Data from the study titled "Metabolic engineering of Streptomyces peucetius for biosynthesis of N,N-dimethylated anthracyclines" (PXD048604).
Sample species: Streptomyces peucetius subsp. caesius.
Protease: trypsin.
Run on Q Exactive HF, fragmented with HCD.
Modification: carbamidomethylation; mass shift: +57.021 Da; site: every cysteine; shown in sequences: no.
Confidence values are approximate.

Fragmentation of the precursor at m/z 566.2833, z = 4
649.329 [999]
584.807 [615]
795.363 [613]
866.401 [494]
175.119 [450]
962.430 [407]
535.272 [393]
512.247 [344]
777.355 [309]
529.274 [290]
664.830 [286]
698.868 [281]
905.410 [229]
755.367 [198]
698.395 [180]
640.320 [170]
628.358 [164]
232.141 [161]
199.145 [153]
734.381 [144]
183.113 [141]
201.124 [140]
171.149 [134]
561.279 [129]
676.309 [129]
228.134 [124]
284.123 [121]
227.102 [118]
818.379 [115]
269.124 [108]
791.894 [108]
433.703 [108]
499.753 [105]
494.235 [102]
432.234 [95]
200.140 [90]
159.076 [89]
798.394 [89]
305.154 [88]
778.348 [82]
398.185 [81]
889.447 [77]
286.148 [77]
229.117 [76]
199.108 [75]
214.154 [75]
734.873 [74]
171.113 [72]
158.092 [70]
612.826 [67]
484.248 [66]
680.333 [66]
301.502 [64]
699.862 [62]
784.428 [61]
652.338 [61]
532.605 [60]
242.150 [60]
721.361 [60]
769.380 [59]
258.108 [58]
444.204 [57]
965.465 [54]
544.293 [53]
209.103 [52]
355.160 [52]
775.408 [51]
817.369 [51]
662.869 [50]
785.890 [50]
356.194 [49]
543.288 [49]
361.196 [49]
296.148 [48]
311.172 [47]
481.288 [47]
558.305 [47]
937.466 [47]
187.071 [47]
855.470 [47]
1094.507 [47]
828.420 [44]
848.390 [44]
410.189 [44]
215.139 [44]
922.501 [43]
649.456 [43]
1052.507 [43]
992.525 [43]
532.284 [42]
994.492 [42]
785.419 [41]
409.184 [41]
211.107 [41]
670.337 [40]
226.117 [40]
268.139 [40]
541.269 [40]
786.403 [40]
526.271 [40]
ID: ERPEPADAVEVASRPEPQER [high]
Mods: none | Elemental formula: C94H152N30O35 | Theoretical neutral mass: 2261.1036 Da | Explained intensity: 62% | Bonds covered: 13 of 19 | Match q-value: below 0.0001 | Stretches of unproven order: E1-R2, P3-E4, S13-R14, P15-E16, P17-E19
Labelled peaks:
175.119  y1
529.274  y4
755.367  y6
499.753  y8^2
535.272  y9^2
584.807  y10^2
649.329  y11^2
698.868  y12^2
734.381  y13^2
791.894  y14^2
286.148  b2
512.247  b4
305.154  b5^2
680.333  b6
795.363  b7
398.185  b7^2
866.401  b8
433.703  b8^2
965.465  b9
1094.507  b10
158.092  y1-NH3
1052.507  y9-NH3
526.271  y9-H2O^2
640.320  y11-H2O^2
268.139  b2-H2O
269.124  b2-NH3
494.235  b4-H2O
296.148  b5-H2O^2
777.355  b7-H2O
848.390  b8-H2O
484.248  a4
652.338  a6
159.076  int AS
171.113  int AV
187.071  int AD
199.108  int PE-CO
201.124  int VE-CO
211.107  int VE-H2O
226.117  int PQ
227.102  int PE
229.117  int VE
258.108  int QE
284.123  int PAD
355.160  int EPQ